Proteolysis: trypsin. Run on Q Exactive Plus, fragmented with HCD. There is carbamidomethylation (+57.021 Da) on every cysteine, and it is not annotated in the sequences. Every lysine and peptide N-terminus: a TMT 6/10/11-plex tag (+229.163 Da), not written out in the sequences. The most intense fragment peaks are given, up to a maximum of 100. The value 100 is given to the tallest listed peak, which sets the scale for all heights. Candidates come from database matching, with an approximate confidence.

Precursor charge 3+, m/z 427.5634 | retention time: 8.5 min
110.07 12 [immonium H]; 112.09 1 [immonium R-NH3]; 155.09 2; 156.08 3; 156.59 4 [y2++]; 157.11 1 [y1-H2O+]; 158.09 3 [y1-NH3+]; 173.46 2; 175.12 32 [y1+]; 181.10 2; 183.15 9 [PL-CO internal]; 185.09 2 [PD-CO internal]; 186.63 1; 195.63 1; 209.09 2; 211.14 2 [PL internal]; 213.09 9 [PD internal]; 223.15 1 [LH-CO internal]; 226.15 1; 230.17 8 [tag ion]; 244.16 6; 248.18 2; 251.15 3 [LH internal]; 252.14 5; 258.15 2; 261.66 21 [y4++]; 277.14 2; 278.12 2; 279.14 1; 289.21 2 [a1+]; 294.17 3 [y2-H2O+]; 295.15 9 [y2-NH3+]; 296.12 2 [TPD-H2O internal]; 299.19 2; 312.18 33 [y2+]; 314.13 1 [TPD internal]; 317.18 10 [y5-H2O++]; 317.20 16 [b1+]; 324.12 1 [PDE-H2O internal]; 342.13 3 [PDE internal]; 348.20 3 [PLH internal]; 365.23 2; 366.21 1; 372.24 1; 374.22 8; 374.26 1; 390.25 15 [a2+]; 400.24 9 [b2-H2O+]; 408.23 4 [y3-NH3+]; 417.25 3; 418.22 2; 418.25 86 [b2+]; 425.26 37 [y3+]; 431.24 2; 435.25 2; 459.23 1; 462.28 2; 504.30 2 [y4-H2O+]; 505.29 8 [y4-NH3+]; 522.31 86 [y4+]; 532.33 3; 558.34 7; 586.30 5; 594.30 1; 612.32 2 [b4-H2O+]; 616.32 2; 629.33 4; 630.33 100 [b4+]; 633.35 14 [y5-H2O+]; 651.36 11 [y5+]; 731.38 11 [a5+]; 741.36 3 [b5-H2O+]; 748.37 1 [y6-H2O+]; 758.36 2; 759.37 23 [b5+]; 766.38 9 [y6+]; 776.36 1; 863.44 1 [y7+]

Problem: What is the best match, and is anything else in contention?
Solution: STPDEPLHR, probability 0.99

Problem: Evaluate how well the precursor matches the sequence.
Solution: The m/z calculates to 427.5647, so the error is -3.1 ppm.